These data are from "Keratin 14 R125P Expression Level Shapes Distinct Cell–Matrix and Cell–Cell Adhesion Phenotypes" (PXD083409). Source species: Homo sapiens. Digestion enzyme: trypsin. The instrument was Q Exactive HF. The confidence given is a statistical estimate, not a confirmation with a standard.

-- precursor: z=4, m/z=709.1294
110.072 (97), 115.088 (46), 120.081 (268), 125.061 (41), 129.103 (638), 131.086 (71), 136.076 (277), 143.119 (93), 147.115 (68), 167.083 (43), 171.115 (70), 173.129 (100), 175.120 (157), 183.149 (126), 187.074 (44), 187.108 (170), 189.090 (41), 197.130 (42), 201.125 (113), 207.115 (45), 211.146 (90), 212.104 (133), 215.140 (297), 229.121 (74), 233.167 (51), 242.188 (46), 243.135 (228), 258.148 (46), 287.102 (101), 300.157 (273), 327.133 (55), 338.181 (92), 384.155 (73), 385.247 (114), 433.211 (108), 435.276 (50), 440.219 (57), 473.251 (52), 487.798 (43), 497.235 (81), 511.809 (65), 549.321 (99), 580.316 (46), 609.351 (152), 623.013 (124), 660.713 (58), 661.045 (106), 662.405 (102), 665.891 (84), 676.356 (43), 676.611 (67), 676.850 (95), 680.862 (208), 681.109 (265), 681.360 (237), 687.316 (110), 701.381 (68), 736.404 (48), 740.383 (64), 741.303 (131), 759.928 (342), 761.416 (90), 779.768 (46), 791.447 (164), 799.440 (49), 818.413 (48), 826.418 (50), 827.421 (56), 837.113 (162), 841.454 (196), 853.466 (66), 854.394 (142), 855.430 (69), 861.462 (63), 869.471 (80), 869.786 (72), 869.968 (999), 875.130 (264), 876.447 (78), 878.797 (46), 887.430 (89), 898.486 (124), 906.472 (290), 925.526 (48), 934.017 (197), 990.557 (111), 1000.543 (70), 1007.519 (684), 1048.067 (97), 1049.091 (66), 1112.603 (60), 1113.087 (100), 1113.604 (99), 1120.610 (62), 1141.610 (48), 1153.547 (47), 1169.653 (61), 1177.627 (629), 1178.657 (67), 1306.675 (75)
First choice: none found
Precursor neutral mass: 2832.488 Da